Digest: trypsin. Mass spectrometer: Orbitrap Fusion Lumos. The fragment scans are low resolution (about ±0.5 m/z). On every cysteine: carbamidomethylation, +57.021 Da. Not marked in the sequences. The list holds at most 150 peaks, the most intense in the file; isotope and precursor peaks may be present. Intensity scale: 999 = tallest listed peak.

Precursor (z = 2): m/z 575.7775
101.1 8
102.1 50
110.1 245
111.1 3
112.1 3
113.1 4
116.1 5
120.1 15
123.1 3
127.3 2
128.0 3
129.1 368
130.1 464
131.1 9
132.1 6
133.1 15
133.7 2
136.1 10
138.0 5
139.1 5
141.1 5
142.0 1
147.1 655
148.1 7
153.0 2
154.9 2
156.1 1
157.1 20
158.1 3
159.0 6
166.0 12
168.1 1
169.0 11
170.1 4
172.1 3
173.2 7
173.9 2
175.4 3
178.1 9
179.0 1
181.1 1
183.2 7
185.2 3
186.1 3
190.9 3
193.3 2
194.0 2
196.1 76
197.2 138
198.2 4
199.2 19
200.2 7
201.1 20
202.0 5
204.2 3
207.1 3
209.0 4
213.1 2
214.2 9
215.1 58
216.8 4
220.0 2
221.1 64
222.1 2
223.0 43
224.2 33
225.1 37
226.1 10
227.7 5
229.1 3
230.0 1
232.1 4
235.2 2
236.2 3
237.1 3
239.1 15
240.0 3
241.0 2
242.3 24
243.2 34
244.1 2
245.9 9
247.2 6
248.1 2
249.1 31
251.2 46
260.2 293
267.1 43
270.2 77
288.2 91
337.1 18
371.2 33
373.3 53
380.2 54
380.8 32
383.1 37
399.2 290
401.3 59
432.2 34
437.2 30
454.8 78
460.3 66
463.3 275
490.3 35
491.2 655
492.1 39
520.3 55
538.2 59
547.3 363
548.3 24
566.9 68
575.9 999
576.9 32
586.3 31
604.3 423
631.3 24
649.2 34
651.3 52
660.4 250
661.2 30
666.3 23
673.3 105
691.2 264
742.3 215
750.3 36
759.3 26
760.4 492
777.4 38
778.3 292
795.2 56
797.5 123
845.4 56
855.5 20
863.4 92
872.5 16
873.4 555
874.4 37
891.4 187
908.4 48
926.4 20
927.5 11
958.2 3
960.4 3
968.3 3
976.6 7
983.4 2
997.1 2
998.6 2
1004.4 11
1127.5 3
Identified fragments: 147.1: y1 +K, 373.3: y3 +EP, 460.3: y4 +S, 547.3: y5 +S, 660.4: y6 +L, 926.4: y8 +HE, 225.1: b2 +SH, 491.2: b4 +HE, 604.3: b5 +L, 691.2: b6 +S, 778.3: b7 +S, 129.1: y1-18, 130.1: y1-17, 908.4: y8-18, 586.3: b5-18, 673.3: b6-18, 760.4: b7-18, 197.2: a2, 750.3: a7, 566.9: parent-18(2+), 110.1: Imm-H, 492.1: b4+i, 548.3: y5+i, 661.2: y6+i, 927.5: y8+i
Shortlist:
1) SHHELSSEPK [likely]
2) SHEHLSSEPK [unlikely]
The peaks leave doubt about the order of one residue pair.
Measured neutral mass: 1149.540 Da